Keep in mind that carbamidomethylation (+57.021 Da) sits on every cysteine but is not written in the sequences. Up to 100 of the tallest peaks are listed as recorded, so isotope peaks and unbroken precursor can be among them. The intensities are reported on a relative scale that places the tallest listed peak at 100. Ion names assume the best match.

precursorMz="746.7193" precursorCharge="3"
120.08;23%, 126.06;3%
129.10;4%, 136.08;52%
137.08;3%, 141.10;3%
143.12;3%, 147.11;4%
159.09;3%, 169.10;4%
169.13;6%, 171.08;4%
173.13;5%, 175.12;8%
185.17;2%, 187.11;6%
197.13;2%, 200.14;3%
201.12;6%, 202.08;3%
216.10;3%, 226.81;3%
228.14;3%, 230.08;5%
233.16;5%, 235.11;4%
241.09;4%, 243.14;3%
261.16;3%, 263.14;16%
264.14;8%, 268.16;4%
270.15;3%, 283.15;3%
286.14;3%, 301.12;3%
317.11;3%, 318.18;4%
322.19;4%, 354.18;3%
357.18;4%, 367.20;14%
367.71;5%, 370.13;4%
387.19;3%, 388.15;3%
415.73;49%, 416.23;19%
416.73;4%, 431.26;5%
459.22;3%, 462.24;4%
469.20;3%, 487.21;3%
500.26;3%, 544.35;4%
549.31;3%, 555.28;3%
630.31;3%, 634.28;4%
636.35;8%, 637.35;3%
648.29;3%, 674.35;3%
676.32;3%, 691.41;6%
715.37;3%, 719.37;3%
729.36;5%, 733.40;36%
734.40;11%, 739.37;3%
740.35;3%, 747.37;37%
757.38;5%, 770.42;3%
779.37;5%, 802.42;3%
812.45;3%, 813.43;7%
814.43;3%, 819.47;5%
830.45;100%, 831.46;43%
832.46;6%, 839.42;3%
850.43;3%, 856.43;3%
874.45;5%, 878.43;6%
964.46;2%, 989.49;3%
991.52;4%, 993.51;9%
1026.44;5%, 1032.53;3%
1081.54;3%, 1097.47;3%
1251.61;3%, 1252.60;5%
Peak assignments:
mz,ion
175.12,y1
322.19,y2
549.31,y5
636.35,y6
733.40,y7
367.20,y7++
830.45,y8
415.73,y8++
993.51,y9
1251.61,y12
187.11,b2
874.45,b9
812.45,y8-H2O
813.43,y8-NH3
674.35,y13-NH3++
802.42,y16-H2O++
169.10,b2-H2O
270.15,b3-H2O
357.18,b4-H2O
757.38,b8-H2O
856.43,b9-H2O
173.13,internal SI-CO
201.12,internal SI
202.08,internal NS
216.10,internal SAG
228.14,internal AGV
243.14,internal IE
120.08,F immonium
136.08,Y immonium
137.08,Y immonium iso1
367.71,y7++ iso1
416.23,y8++ iso1
416.73,y8++ iso2
734.40,y7 iso1
814.43,y8-NH3 iso1
831.46,y8 iso1
832.46,y8 iso2
Top hit: VSTSIETGVLGNSYPPSAGVFR
Reliability: near certain, 99%
Mods: none
Chemical formula: C99H156N26O33
Monoisotopic mass: 2237.1328 Da
Mass error: +1.5 ppm
Backbone bonds with an ion: 10 of 21
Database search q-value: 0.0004
Neutral mass: 2237.136 Da

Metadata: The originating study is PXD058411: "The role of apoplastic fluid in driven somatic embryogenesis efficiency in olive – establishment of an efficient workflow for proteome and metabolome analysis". Sample species: Olea europaea subsp. europaea. Recorded for this sample: strain: cultivar Galega vulgar, embryogenic line; material: conditioned culture medium (secretome). Proteins were proteolysed with trypsin. MS instrument: Orbitrap Exploris 240.